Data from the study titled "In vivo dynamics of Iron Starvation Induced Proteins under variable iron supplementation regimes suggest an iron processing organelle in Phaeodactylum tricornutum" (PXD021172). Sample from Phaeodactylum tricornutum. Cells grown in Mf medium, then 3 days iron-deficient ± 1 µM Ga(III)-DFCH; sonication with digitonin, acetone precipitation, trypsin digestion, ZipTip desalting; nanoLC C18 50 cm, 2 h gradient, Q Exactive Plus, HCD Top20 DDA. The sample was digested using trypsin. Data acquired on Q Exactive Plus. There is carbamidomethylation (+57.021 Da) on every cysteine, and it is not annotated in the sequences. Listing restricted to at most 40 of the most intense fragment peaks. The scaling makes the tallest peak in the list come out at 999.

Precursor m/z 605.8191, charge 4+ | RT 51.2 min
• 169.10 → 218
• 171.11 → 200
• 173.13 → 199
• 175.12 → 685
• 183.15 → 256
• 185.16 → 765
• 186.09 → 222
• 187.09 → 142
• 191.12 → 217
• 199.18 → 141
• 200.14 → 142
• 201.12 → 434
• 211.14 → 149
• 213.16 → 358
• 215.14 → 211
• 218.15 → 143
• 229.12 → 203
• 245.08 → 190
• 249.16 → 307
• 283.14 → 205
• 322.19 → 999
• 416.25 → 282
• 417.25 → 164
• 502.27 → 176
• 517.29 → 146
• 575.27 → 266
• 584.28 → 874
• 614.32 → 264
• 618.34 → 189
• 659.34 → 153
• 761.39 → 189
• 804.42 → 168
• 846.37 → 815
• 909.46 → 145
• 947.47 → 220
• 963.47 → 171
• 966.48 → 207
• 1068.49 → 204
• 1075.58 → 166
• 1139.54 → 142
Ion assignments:
185.16	a(2)
175.12	y(1)
213.16	b(2)
947.47	y(8)
966.48	y(17)++
804.42	b(7)
1075.58	y(9)
417.25	y(3)
659.34	y(11)++
Peptide candidates: {"VIIYDEADLALEKTDAKDLER": "90%"}
Modified residues: none; Molecular formula: C106H174N26O38; Matched intensity: 25%; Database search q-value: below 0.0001; Protein's organism: Phaeodactylum tricornutum; Neutral mass: 2419.247 Da; Order not fixed by the main ion series: V1-I2, I3-Y4, D5-A7, D8-A10, L11-E12, T14-D18, L19-E20